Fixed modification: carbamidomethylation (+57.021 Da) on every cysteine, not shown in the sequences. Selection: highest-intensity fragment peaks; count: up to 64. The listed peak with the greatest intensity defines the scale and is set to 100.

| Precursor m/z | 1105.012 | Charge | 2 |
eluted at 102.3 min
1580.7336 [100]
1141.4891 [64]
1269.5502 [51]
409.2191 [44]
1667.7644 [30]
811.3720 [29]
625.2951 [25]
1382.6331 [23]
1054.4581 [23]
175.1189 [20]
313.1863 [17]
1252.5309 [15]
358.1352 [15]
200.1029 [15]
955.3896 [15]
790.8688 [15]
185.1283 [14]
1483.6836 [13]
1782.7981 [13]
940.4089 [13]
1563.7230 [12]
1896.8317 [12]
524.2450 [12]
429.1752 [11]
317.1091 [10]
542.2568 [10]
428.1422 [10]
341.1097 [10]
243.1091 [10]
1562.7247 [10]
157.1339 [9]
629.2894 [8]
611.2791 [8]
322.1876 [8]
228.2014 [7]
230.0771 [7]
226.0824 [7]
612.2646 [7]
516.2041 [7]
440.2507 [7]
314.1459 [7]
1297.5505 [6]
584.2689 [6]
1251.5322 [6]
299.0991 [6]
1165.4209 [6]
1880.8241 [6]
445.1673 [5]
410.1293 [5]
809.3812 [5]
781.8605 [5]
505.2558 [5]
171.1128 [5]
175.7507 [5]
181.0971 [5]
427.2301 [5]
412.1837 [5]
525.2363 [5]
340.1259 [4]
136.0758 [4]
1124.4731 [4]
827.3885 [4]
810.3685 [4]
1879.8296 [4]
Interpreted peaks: 175.1189 [y1 +R] | 322.1876 [y2 +F] | 409.2191 [y3 +S] | 524.2450 [y4 +D] | 625.2951 [y5 +T] | 811.3720 [y6 +W] | 940.4089 [y7 +E] | 1054.4581 [y8 +N] | 1141.4891 [y9 +S] | 1269.5502 [y10 +Q] | 1382.6331 [y11 +L] | 1483.6836 [y12 +T] | 1580.7336 [y13 +P] | 790.8688 [y13^2] | 1667.7644 [y14 +S] | 1782.7981 [y15 +D] | 1896.8317 [y16 +N] | 185.1283 [b2 +IA] | 313.1863 [b3 +Q] | 427.2301 [b4 +N] | 542.2568 [b5 +D] | 629.2894 [b6 +S] | 827.3885 [b8 +PT] | 1124.4731 [y9-NH3] | 1251.5322 [y10-H2O] | 1252.5309 [y10-NH3] | 1562.7247 [y13-H2O] | 781.8605 [y13-H2O^2] | 611.2791 [b6-H2O] | 612.2646 [b6-NH3] | 809.3812 [b8-H2O] | 810.3685 [b8-NH3] | 157.1339 [a2] | 200.1029 [internal AQ] | 230.0771 [internal ND] | 243.1091 [internal QN] | 299.0991 [internal NDS-H2O] | 314.1459 [internal AQN] | 317.1091 [internal NDS] | 358.1352 [internal QND] | 429.1752 [internal AQND] | 440.2507 [internal PTLQ] | 445.1673 [internal QNDS] | 1563.7230 [y13-H2O isotope]
Proposed peptide: IAQNDSPTLQSNEWTDSFR (very strong, 99%)
Modifications: none
Molecular formula: C94H141N27O35
Calculated monoisotopic mass: 2208.0083 Da
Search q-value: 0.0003
Source protein: Serine/threonine-protein kinase TAO3 (TAOK3, Q9H2K8)
Position in protein: 233-251
Species: Homo sapiens
Order not fixed by the main ion series: I1-A2

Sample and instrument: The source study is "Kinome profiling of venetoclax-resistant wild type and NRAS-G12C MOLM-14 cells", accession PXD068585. In terms of species, the sample is from Homo sapiens. Sample conditions: strain: MOLM-14; material: cells; genotype: NRAS G12C; extract: multiplexed kinase inhibitor bead enrichment. Digestion of the proteins employed trypsin. Instrument and fragmentation method: Q Exactive HF, HCD.